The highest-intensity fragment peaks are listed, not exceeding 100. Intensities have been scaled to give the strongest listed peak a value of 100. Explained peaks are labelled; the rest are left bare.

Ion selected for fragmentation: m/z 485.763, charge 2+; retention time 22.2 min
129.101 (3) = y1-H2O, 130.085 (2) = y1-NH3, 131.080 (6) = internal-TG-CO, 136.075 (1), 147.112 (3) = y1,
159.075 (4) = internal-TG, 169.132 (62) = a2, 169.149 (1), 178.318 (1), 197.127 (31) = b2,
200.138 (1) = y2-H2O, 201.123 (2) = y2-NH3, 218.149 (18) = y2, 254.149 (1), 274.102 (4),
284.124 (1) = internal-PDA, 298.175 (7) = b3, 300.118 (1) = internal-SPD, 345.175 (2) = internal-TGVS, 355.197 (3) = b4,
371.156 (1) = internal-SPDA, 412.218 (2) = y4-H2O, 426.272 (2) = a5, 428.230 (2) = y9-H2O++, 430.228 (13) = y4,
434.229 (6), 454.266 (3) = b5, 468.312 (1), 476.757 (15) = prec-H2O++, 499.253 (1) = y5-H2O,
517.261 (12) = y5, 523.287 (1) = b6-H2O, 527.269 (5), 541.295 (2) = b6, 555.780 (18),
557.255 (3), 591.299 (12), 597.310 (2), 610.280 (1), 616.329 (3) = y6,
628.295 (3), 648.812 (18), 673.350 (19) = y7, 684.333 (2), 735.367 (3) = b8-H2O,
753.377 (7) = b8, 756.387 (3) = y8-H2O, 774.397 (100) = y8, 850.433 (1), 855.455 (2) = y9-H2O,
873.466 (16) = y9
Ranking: {"PVTGVSPDAK": 0.99}
Modified residues: none; Calculated mass: 969.5131 Da; Bond coverage: 8 of 9; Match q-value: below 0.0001; Neutral mass: 969.511 Da; Residues the ladder does not order: P7-D8

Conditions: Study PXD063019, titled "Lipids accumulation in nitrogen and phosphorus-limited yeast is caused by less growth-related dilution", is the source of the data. Species listed for the study: Yarrowia lipolytica and Rhodotorula toruloides. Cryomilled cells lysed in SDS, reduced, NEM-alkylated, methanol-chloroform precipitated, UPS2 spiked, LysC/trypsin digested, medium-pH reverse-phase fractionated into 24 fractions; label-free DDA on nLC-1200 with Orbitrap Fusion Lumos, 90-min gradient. Experimental condition: strain: IFO0880; material: cells; method: label-free data-dependent acquisition, Orbitrap Fusion Lumos. Proteins were digested with trypsin. The peptide ions were fragmented by HCD.